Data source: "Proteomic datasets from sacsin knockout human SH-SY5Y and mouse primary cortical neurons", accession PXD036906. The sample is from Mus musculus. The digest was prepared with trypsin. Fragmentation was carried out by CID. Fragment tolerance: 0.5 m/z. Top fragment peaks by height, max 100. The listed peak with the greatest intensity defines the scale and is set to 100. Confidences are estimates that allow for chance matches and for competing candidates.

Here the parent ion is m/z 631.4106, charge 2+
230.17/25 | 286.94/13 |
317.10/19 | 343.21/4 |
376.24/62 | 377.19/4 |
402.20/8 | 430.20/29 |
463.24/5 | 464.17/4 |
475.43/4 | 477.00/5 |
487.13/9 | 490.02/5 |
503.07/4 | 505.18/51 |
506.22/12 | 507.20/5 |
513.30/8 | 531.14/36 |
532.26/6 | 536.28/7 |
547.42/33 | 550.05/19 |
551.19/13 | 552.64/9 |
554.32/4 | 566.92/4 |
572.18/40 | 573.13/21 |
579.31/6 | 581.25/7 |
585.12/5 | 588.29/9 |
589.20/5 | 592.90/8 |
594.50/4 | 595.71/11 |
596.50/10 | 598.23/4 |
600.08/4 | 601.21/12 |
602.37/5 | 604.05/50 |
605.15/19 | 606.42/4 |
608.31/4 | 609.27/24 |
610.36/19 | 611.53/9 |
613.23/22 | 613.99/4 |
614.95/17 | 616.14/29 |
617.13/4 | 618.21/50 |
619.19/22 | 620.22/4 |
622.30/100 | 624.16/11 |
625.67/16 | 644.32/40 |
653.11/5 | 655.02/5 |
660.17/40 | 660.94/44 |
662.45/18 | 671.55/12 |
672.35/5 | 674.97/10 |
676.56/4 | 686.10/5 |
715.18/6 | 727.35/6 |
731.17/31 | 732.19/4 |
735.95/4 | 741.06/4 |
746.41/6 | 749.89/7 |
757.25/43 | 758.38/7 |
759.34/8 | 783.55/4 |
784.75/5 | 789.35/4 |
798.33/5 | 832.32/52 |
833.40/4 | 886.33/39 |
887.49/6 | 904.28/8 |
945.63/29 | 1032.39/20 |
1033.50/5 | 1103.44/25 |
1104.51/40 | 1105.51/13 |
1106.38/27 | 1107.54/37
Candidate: [+229.1629]-SLTLIEK[+229.1629], 95%
Formula: C52[13C]8H106N10[15N]2O16
Calculated mass: 1260.8059 Da
Precursor mass error: +0.6 ppm
Explained intensity: 43%
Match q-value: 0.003
Measured neutral mass: 1260.807 Da
Order taken from the database: none
Fragment matches: 317.10 b1; 376.24 y1; 377.19 y1 iso1; 402.20 a2; 430.20 b2; 487.13 y2-18; 503.07 a3; 505.18 y2; 506.22 y2 iso1; 531.14 b3; 532.26 b3 iso1; 601.21 y3-17; 602.37 y3-17 iso1; 618.21 y3; 619.19 y3 iso1; 622.30 prec-18(2+); 644.32 b4; 731.17 y4; 732.19 y4 iso1; 757.25 b5; 758.38 b5 iso1; 832.32 y5; 833.40 y5 iso1; 886.33 b6; 887.49 b6 iso1; 945.63 y6